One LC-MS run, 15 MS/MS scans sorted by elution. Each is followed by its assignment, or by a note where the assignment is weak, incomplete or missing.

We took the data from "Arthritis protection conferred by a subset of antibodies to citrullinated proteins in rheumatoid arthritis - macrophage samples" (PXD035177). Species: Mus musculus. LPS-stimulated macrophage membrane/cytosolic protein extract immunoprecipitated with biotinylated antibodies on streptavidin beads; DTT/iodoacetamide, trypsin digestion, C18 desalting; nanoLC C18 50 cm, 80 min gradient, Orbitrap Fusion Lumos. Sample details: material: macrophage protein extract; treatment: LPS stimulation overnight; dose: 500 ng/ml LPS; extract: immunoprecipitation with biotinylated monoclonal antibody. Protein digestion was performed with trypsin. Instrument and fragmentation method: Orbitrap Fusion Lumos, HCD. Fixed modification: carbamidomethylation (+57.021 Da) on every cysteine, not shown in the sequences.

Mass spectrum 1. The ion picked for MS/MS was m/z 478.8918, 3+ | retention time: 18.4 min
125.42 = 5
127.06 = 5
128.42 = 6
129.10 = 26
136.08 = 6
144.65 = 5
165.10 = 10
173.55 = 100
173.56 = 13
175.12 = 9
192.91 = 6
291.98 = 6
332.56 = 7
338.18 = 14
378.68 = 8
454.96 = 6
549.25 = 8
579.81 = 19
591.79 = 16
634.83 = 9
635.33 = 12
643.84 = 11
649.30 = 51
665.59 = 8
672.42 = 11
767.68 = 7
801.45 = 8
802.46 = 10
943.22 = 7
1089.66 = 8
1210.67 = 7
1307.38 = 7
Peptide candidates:
  HDESTRELEYR 0.90
Precursor mass error: +0.0 ppm; Share of listed intensity explained: 24%; Measured neutral mass: 1433.654 Da
Annotation: 175.12 = y1; 338.18 = y2; 591.79 = y9²⁺; 649.30 = y10²⁺; 549.25 = b9²⁺; 136.08 = immonium Y

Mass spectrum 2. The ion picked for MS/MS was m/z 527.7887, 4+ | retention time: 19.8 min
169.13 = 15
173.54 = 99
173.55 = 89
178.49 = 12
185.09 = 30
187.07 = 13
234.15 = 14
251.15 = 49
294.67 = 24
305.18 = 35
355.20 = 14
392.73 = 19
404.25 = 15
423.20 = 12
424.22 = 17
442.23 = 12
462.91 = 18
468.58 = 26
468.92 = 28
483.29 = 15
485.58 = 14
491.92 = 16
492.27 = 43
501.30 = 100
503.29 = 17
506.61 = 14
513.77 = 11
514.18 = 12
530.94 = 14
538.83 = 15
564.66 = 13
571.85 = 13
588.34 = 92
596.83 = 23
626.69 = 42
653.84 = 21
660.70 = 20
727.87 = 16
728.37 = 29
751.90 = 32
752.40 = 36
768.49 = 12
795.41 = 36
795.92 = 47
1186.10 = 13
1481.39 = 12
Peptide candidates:
  ETGEDVRKPKPSPVSPVASK 0.90
Precursor mass error: -0.8 ppm; Share of listed intensity explained: 52%; Measured neutral mass: 2107.126 Da
Annotation: 234.15 = y2; 305.18 = y3; 404.25 = y4; 501.30 = y5; 251.15 = y5²⁺; 588.34 = y6; 294.67 = y6²⁺; 392.73 = y8²⁺; 564.66 = y16³⁺; 626.69 = y18³⁺; 442.23 = b12³⁺; 514.18 = b5-H2O; 653.84 = b12-H2O²⁺; 751.90 = b14-H2O²⁺; 795.41 = b15-H2O²⁺; 795.92 = b15-NH3²⁺; 185.09 = int. PS; 187.07 = int. GE; 355.20 = int. SPVA; 752.40 = b14-H2O²⁺ isotope

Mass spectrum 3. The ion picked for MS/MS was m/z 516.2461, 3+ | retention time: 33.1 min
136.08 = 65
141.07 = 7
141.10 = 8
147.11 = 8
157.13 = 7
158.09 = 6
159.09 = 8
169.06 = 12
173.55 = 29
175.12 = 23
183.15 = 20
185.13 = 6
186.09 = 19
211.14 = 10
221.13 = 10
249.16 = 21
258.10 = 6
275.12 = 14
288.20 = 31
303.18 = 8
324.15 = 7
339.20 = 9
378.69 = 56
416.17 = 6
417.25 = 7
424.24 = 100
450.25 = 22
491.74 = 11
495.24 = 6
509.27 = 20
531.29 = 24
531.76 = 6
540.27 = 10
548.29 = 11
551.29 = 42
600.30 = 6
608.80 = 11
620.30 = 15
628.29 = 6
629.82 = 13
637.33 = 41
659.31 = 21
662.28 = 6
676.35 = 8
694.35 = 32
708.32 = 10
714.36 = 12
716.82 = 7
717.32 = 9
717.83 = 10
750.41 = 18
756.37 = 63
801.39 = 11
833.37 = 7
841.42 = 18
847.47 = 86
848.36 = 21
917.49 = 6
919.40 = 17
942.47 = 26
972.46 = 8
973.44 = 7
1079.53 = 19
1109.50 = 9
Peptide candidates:
  LDKMEESYTFQR 0.99
Precursor mass error: +2.0 ppm; Share of listed intensity explained: 20%; Measured neutral mass: 1545.716 Da
Annotation: 175.12 = y1; 303.18 = y2; 450.25 = y3; 551.29 = y4; 714.36 = y5; 801.39 = y6; 717.32 = y11²⁺; 833.37 = b7; 158.09 = y1-NH3; 708.32 = y11-H2O²⁺; 339.20 = b3-H2O; 136.08 = immonium Y; 717.83 = y11²⁺ isotope

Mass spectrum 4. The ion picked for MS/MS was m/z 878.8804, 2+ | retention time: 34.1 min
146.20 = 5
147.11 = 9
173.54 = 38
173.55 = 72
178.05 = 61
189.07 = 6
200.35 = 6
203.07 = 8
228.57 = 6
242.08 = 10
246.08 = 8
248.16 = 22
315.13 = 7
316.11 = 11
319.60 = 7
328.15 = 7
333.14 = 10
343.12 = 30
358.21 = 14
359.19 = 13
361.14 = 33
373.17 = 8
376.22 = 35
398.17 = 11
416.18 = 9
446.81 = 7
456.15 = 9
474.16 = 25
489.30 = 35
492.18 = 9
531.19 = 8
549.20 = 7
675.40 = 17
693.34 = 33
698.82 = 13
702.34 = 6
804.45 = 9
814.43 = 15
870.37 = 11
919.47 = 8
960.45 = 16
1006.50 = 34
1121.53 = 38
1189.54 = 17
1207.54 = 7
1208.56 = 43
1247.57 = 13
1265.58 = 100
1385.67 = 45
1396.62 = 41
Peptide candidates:
  DSGTMGSDSDESVIQTK 0.99
Precursor mass error: -0.4 ppm; Share of listed intensity explained: 59%; Measured neutral mass: 1755.746 Da
Annotation: 147.11 = y1; 248.16 = y2; 376.22 = y3; 489.30 = y4; 675.40 = y6; 804.45 = y7; 919.47 = y8; 1006.50 = y9; 1121.53 = y10; 1208.56 = y11; 1265.58 = y12; 1396.62 = y13; 698.82 = y13²⁺; 203.07 = b2; 361.14 = b4; 492.18 = b5; 549.20 = b6; 358.21 = y3-H2O; 359.19 = y3-NH3; 1247.57 = y12-H2O; 242.08 = b3-H2O; 343.12 = b4-H2O; 474.16 = b5-H2O; 531.19 = b6-H2O; 333.14 = a4; 870.37 = precursor-NH3²⁺; 189.07 = int. MG

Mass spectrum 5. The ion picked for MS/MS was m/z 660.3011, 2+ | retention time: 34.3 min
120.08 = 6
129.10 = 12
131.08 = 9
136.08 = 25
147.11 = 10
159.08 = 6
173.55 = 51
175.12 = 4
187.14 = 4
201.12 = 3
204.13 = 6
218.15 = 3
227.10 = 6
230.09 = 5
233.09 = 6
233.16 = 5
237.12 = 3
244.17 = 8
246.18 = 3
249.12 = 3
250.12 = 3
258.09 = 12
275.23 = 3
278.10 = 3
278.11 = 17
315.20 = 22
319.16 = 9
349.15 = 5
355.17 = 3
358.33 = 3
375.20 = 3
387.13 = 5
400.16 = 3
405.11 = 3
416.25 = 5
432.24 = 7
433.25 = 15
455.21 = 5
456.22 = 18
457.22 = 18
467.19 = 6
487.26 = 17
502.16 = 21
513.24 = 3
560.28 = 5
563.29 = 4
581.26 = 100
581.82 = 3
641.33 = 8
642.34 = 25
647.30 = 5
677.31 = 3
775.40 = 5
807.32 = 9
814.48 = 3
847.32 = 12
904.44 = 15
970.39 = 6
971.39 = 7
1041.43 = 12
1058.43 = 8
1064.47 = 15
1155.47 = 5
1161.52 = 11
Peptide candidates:
  SAPCEDPFTPAK 0.99
Precursor mass error: +1.0 ppm; Share of listed intensity explained: 39%; Measured neutral mass: 1318.588 Da
Annotation: 147.11 = y1; 218.15 = y2; 315.20 = y3; 416.25 = y4; 775.40 = y7; 904.44 = y8; 1064.47 = y9; 1161.52 = y10; 581.26 = y10²⁺; 159.08 = b2; 129.10 = y1-H2O; 201.12 = y2-NH3; 1155.47 = b11-H2O; 131.08 = a2; 387.13 = int. PCE; 405.11 = int. CED; 502.16 = int. PCED; 120.08 = immonium F

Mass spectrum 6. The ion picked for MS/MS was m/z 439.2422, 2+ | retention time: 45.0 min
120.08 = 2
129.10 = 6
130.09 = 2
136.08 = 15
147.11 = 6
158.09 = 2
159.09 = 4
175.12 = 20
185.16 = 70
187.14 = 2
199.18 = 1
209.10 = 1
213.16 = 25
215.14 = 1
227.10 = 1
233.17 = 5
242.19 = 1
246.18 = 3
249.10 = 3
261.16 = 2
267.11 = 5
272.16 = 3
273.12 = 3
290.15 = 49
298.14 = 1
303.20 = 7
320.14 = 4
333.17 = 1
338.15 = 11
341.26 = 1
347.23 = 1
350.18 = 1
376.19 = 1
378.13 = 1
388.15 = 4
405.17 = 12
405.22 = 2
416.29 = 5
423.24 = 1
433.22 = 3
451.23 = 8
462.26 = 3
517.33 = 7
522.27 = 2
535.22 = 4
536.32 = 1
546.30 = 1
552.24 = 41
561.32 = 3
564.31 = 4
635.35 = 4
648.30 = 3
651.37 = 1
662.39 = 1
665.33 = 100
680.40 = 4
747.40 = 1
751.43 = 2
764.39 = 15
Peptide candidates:
  VLGPSYNK 0.35
  LFVLDDR 0.30
Another sequence also explains some of the peaks.
Measured neutral mass: 876.470 Da
Annotation (top candidate): 147.11 = y1; 665.33 = y6; 333.17 = y6²⁺; 213.16 = b2; 129.10 = y1-H2O; 130.09 = y1-NH3; 648.30 = y6-NH3; 185.16 = a2; 242.19 = a3; 136.08 = immonium Y

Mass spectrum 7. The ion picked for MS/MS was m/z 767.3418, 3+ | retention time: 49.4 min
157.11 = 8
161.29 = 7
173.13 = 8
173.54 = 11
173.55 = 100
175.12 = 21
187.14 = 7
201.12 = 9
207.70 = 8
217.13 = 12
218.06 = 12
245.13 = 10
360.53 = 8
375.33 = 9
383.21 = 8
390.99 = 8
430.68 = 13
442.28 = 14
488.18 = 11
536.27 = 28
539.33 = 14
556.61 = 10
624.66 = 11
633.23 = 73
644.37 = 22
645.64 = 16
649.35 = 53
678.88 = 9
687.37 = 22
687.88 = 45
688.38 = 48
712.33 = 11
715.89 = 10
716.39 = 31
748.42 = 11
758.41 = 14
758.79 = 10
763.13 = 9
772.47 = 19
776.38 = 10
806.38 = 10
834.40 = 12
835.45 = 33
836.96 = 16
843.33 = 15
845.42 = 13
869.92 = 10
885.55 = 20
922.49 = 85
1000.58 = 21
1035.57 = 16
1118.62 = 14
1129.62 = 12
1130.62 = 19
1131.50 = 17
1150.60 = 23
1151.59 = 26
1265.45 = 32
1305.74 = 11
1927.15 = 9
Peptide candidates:
  CGLSHQCCFDISSVLSSSQK 0.90
Precursor mass error: +0.2 ppm; Share of listed intensity explained: 35%; Measured neutral mass: 2299.004 Da
Annotation: 536.27 = y5; 649.35 = y6; 748.42 = y7; 835.45 = y8; 922.49 = y9; 1035.57 = y10; 1150.60 = y11; 218.06 = b2; 843.33 = b7; 1265.45 = b10; 633.23 = b10²⁺; 1151.59 = y11 isotope

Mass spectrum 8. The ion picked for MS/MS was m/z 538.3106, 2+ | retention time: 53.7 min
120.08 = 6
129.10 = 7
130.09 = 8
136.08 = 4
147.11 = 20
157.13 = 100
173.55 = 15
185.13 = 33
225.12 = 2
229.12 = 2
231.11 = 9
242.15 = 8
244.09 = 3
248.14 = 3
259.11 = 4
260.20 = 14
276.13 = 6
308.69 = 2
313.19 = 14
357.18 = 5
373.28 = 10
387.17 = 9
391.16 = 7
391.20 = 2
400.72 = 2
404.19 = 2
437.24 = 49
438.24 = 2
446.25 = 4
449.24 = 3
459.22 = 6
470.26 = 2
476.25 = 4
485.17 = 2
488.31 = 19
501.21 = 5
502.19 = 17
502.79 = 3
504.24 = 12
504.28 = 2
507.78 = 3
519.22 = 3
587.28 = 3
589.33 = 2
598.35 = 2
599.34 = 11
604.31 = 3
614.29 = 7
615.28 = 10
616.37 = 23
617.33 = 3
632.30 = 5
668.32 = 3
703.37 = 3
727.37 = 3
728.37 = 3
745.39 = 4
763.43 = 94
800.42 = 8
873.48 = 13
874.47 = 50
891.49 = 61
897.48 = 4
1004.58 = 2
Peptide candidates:
  ALQFQDLIK 0.99
Precursor mass error: -0.6 ppm; Share of listed intensity explained: 80%; Measured neutral mass: 1074.607 Da
Annotation: 147.11 = y1; 260.20 = y2; 373.28 = y3; 488.31 = y4; 616.37 = y5; 308.69 = y5²⁺; 763.43 = y6; 891.49 = y7; 446.25 = y7²⁺; 1004.58 = y8; 502.79 = y8²⁺; 185.13 = b2; 313.19 = b3; 129.10 = y1-H2O; 130.09 = y1-NH3; 598.35 = y5-H2O; 599.34 = y5-NH3; 873.48 = y7-H2O; 874.47 = y7-NH3; 437.24 = y7-H2O²⁺; 157.13 = a2; 229.12 = int. DL; 242.15 = int. LQ; 244.09 = int. QD; 248.14 = int. QF-CO; 276.13 = int. QF; 357.18 = int. QDL; 391.16 = int. FQD; 404.19 = int. QFQ; 470.26 = int. QDLI; 504.24 = int. FQDL; 519.22 = int. QFQD; 120.08 = immonium F

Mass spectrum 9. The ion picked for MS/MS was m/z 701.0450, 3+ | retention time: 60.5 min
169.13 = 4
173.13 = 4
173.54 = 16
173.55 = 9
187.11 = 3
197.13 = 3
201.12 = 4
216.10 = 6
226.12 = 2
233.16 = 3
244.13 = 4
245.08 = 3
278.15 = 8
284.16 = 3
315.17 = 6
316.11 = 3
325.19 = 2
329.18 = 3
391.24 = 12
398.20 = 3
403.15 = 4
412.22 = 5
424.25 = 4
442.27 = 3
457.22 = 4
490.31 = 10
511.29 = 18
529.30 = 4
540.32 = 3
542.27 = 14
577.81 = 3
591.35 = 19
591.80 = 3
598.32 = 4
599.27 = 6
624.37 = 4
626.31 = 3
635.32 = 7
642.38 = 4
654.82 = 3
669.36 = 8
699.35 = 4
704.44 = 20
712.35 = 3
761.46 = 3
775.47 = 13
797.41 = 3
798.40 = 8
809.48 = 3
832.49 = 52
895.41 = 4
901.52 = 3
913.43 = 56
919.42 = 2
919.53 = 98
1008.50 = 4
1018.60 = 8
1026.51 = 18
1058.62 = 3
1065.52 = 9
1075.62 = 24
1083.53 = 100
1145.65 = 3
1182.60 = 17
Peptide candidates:
  AAVVSAAGGACPAVLQVAGLYR 0.60
Measured neutral mass: 2100.113 Da
Annotation: 919.53 = y8; 1018.60 = y9; 1083.53 = b13; 1182.60 = b14; 1065.52 = b13-H2O; 329.18 = int. VSAA

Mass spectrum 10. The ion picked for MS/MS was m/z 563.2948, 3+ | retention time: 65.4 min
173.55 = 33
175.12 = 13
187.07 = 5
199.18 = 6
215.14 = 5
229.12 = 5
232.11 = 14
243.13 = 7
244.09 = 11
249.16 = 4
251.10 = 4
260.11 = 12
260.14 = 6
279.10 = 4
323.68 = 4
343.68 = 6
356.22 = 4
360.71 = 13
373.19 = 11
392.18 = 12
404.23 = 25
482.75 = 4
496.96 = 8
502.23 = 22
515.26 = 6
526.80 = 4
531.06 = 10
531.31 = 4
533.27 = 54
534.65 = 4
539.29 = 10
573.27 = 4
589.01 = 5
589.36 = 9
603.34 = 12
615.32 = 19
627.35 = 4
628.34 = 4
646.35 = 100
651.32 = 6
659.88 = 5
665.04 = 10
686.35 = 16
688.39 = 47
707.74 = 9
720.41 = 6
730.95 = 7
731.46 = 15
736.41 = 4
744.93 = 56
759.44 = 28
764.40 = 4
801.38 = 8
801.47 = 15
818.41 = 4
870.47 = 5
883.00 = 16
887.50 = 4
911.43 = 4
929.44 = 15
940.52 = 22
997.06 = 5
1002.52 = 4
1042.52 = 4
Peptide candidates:
  CVLELADQILETQR 0.99
Precursor mass error: +0.9 ppm; Share of listed intensity explained: 50%; Measured neutral mass: 1686.863 Da
Annotation: 175.12 = y1; 404.23 = y3; 533.27 = y4; 646.35 = y5; 323.68 = y5²⁺; 759.44 = y6; 887.50 = y7; 1002.52 = y8; 260.11 = b2; 373.19 = b3; 502.23 = b4; 615.32 = b5; 686.35 = b6; 801.38 = b7; 929.44 = b8; 1042.52 = b9; 515.26 = y4-H2O; 628.34 = y5-H2O; 870.47 = y7-NH3; 911.43 = b8-H2O; 232.11 = a2; 187.07 = int. AD; 215.14 = int. LE-CO; 243.13 = int. LE; 244.09 = int. DQ; 356.22 = int. LEL

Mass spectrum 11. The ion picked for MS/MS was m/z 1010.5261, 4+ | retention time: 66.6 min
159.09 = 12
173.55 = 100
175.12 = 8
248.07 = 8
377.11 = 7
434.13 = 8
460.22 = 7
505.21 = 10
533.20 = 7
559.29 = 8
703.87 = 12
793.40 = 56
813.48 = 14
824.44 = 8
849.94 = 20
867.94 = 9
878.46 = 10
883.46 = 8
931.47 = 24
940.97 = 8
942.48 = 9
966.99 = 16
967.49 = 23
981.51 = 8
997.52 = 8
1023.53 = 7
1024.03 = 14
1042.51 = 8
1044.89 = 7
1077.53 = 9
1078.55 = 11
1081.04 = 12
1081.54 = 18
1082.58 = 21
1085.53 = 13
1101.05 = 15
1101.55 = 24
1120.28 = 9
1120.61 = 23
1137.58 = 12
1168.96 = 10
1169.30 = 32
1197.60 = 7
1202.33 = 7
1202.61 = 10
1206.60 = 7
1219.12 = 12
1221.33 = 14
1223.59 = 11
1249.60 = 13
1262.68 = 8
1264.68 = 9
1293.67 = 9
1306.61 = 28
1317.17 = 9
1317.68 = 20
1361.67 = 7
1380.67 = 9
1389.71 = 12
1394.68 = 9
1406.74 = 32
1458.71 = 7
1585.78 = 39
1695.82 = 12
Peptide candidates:
  LSSGPSGRPAPLAAGSPVYLDLAYLPGGGAGHLDQNFFLR 0.90
Precursor mass error: +0.0 ppm; Share of listed intensity explained: 43%; Measured neutral mass: 4038.075 Da
Annotation: 175.12 = y1; 824.44 = y6; 1317.68 = y11; 1585.78 = y15; 793.40 = y15²⁺; 849.94 = y16²⁺; 931.47 = y17²⁺; 966.99 = y18²⁺; 1023.53 = y19²⁺; 1081.04 = y20²⁺; 1137.58 = y21²⁺; 1219.12 = y22²⁺; 1317.17 = y24²⁺; 878.46 = y24³⁺; 1120.61 = b12; 1262.68 = b14; 1406.74 = b16; 703.87 = b16²⁺; 883.46 = b19²⁺; 997.52 = b21²⁺; 1389.71 = b16-NH3; 967.49 = y18²⁺ isotope; 1024.03 = y19²⁺ isotope; 1081.54 = y20²⁺ isotope

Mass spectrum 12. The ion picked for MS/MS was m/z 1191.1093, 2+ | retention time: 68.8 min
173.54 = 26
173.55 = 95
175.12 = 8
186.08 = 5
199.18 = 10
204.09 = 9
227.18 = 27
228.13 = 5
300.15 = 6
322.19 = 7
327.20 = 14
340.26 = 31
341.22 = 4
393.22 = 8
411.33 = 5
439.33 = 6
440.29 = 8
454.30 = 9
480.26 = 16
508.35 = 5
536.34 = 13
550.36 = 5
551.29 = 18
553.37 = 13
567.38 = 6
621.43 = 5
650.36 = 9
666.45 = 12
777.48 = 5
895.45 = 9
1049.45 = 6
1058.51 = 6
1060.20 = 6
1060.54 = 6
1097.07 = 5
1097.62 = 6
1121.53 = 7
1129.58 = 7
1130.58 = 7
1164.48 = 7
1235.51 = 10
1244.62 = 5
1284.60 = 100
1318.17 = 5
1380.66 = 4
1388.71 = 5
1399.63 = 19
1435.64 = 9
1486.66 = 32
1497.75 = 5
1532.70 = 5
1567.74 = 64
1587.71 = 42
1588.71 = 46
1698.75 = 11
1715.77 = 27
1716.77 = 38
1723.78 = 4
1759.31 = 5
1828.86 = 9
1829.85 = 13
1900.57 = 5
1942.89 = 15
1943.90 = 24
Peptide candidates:
  LLLVNLQTSDPEYNMVASAFR 0.99
Precursor mass error: -2.4 ppm; Share of listed intensity explained: 63%; Measured neutral mass: 2380.204 Da
Annotation: 175.12 = y1; 322.19 = y2; 393.22 = y3; 480.26 = y4; 551.29 = y5; 650.36 = y6; 895.45 = y8; 1058.51 = y9; 1284.60 = y11; 1399.63 = y12; 1486.66 = y13; 1587.71 = y14; 1715.77 = y15; 1828.86 = y16; 1942.89 = y17; 227.18 = b2; 340.26 = b3; 439.33 = b4; 553.37 = b5; 666.45 = b6; 1097.62 = b10; 1698.75 = y15-NH3; 536.34 = b5-NH3; 777.48 = b7-NH3; 199.18 = a2; 411.33 = a4; 228.13 = int. NL; 327.20 = int. LVN; 440.29 = int. LLVN; 1588.71 = y14 isotope; 1716.77 = y15 isotope; 1829.85 = y16 isotope; 1943.90 = y17 isotope

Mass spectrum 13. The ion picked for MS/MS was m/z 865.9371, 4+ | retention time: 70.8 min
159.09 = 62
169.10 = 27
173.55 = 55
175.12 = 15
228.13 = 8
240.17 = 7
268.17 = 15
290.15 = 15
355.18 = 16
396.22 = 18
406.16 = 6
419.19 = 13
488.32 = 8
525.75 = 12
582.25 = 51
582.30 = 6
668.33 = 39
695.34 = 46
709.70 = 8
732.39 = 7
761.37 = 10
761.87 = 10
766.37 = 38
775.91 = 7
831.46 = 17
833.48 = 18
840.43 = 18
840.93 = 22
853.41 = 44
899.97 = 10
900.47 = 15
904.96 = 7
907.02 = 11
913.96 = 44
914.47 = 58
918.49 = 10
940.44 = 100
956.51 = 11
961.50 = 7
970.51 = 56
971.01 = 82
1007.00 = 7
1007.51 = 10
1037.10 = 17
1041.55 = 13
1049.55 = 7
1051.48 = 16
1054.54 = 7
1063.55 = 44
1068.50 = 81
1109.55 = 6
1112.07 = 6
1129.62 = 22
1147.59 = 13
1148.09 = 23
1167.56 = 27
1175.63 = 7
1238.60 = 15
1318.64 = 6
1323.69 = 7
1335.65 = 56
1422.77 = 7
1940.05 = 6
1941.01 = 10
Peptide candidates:
  KVFIEDVSKEFVEEFIWPAVQSSALYEDR 0.99
Precursor mass error: -1.3 ppm; Share of listed intensity explained: 83%; Measured neutral mass: 3459.719 Da
Annotation: 175.12 = y1; 290.15 = y2; 419.19 = y3; 582.25 = y4; 695.34 = y5; 766.37 = y6; 853.41 = y7; 940.44 = y8; 1068.50 = y9; 1167.56 = y10; 1238.60 = y11; 1335.65 = y12; 668.33 = y12²⁺; 761.37 = y13²⁺; 488.32 = b4; 732.39 = b6; 831.46 = b7; 918.49 = b8; 1175.63 = b10; 775.91 = b13²⁺; 840.43 = b14²⁺; 913.96 = b15²⁺; 970.51 = b16²⁺; 1063.55 = b17²⁺; 1112.07 = b18²⁺; 1147.59 = b19²⁺; 1051.48 = y9-NH3; 525.75 = y9-H2O²⁺; 1318.64 = y12-NH3; 904.96 = b15-H2O²⁺; 961.50 = b16-H2O²⁺; 1054.54 = b17-H2O²⁺; 169.10 = int. PA; 228.13 = int. VQ; 268.17 = int. PAV; 355.18 = int. WPA; 396.22 = int. PAVQ; 406.16 = int. EEF; 159.09 = immonium W; 761.87 = y13²⁺ isotope; 840.93 = b14²⁺ isotope; 914.47 = b15²⁺ isotope; 971.01 = b16²⁺ isotope; 1148.09 = b19²⁺ isotope

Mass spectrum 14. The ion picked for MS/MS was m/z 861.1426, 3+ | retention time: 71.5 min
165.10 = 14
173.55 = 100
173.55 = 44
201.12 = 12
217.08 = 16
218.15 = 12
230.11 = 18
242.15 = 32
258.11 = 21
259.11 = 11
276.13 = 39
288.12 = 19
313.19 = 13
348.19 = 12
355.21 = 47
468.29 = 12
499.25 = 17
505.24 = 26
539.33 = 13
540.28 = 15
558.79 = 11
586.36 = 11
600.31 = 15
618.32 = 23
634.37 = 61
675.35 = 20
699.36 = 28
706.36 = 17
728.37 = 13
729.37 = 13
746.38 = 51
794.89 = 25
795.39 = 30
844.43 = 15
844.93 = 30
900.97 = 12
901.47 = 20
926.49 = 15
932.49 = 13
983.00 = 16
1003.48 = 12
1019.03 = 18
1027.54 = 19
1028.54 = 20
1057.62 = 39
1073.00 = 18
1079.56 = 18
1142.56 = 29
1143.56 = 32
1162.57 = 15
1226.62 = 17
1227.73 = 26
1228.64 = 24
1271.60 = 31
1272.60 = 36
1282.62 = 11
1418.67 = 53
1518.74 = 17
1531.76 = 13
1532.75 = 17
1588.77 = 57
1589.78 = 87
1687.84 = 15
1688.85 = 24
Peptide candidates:
  HGIQVVPSNFFQGLGSLQELLLGK 0.90
Precursor mass error: -0.2 ppm; Share of listed intensity explained: 12%; Measured neutral mass: 2580.406 Da
Annotation: 1057.62 = y10; 1227.73 = y12; 634.37 = b6; 932.49 = b9; 1079.56 = b10; 540.28 = b10²⁺; 706.36 = b13²⁺

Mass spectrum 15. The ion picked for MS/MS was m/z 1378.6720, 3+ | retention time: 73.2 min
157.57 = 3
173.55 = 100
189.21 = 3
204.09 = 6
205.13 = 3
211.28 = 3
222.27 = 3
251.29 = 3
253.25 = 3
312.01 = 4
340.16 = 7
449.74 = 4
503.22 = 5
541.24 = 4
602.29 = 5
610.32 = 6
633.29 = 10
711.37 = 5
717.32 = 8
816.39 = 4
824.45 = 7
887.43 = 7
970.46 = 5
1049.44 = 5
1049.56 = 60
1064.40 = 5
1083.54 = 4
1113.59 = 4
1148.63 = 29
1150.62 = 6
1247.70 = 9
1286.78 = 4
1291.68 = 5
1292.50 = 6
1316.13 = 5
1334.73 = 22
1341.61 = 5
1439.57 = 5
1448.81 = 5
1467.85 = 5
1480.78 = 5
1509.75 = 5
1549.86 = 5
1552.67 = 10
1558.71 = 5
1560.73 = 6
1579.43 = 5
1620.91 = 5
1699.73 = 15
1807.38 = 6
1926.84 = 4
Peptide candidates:
  ECVAQGCCVDLFLFPNQYVDVATLSVVPQLTGGSVYK 0.90
Precursor mass error: -0.2 ppm; Share of listed intensity explained: 46%; Measured neutral mass: 4132.994 Da
Annotation: 205.13 = y3²⁺; 610.32 = y6; 711.37 = y7; 824.45 = y8; 1049.56 = y10; 1148.63 = y11; 1247.70 = y12; 1334.73 = y13; 1291.68 = y24²⁺; 1064.40 = b9; 1292.50 = b11; 1439.57 = b12; 1552.67 = b13; 1699.73 = b14; 340.16 = int. PNQ; 503.22 = int. PNQY; 602.29 = int. PNQYV; 717.32 = int. PNQYVD